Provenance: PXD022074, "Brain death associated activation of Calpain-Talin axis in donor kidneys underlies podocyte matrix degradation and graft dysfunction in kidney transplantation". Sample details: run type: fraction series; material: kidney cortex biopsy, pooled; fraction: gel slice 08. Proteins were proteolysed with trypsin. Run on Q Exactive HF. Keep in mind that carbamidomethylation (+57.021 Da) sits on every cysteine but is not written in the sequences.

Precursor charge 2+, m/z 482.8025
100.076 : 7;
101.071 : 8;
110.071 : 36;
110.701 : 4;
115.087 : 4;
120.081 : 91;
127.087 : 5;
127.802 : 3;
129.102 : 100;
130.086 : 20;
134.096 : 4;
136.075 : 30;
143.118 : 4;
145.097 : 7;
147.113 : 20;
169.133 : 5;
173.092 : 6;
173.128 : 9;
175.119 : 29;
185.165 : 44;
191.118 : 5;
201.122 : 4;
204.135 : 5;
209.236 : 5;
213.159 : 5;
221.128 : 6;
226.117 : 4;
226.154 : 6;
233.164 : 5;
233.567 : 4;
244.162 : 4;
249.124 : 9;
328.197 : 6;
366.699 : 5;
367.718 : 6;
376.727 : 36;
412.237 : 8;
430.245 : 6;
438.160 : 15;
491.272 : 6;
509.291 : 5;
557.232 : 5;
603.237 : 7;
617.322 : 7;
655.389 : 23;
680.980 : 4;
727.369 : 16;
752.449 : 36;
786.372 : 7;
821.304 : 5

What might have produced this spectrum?
#1 VIPPKWPK (99%)

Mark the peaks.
{"y1-H2O": 129.102, "y1-NH3": 130.086, "y1": 147.113, "a2": 185.165, "b2": 213.159, "y2-H2O": 226.154, "y2": 244.162, "y5++": 328.197, "y6++": 376.727, "y3-H2O": 412.237, "y3": 430.245, "y5": 655.389, "y6": 752.449}